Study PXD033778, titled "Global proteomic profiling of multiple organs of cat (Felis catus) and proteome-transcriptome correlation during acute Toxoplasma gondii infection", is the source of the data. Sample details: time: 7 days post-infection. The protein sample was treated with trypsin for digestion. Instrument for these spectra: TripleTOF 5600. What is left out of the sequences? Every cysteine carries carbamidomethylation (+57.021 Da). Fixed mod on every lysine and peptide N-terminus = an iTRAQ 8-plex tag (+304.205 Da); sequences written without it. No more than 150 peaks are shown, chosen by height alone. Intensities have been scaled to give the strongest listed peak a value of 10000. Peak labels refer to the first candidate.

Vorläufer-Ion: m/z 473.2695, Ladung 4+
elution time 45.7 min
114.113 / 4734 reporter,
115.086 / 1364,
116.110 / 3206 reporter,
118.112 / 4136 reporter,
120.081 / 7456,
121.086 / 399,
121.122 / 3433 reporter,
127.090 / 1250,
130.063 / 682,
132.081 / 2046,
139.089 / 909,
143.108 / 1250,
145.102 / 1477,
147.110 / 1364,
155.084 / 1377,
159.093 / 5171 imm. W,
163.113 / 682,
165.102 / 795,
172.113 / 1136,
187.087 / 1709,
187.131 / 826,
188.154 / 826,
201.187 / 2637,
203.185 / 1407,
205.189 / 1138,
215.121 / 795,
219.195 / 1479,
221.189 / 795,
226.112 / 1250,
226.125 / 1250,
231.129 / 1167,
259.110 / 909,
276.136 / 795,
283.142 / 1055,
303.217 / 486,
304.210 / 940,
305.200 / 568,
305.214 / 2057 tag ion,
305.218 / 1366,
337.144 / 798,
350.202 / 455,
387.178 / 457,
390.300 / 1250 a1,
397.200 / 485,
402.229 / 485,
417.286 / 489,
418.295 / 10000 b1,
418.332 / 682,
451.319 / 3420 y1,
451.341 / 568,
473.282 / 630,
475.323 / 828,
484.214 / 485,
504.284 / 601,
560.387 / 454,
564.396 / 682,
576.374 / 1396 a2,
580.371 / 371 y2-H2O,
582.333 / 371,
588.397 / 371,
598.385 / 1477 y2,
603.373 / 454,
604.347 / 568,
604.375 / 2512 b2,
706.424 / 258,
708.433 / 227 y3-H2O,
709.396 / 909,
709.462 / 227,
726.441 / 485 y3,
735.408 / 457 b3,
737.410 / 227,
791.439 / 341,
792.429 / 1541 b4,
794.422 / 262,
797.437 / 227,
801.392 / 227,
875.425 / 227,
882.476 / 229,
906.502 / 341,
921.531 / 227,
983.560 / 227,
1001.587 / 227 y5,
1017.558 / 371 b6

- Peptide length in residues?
  The peptide is 10 residues long.

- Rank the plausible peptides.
  1) LWMGPQFQFK (prob. 0.99)

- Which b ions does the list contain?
  b1, b2, b3, b4 and b6.

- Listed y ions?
  y1, y2, y3 and y5.